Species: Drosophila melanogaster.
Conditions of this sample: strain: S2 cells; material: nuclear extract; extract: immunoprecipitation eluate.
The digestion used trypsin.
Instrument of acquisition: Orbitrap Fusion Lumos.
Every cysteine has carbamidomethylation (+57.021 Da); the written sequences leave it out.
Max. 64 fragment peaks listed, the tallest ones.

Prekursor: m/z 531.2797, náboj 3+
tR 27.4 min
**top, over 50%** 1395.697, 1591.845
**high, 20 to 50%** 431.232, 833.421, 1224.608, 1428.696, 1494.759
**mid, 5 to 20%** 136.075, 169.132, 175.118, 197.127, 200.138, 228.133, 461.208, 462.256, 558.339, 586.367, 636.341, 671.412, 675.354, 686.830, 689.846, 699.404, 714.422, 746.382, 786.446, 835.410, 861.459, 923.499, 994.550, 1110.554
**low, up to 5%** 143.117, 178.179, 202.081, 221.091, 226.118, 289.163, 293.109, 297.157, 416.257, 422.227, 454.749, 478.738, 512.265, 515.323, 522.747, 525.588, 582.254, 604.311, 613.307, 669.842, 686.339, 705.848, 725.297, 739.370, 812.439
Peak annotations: 175.118 = y1 +R; 289.163 = y2 +N; 558.339 = y5 +GLV; 671.412 = y6 +I; 786.446 = y7 +D; 923.499 = y8 +H; 462.256 = y8^2+; 994.550 = y9 +A; 669.842 = y12^2+ +SQE; 1395.697 = y13 +G; 1494.759 = y14 +V; 197.127 = b2 +PV; 461.208 = b9^2+; 689.846 = y13-17^2+; 739.370 = y14-17^2+; 169.132 = a2
Leading candidate: PVGSQEAHDIGLVNR - 99%
Modified residues: none; Elemental formula: C67H110N22O23; Monoisotopic mass: 1590.8114 Da; Matched intensity: 39%; Bonds covered: 10 of 14; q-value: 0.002; Protein match: LP03547p (Srlp, Q9VG69); Residues: 211-225; Taxon: Drosophila melanogaster; Observed mass: 1590.817 Da; Order not shown by the fragments: S4-E6, G11-V13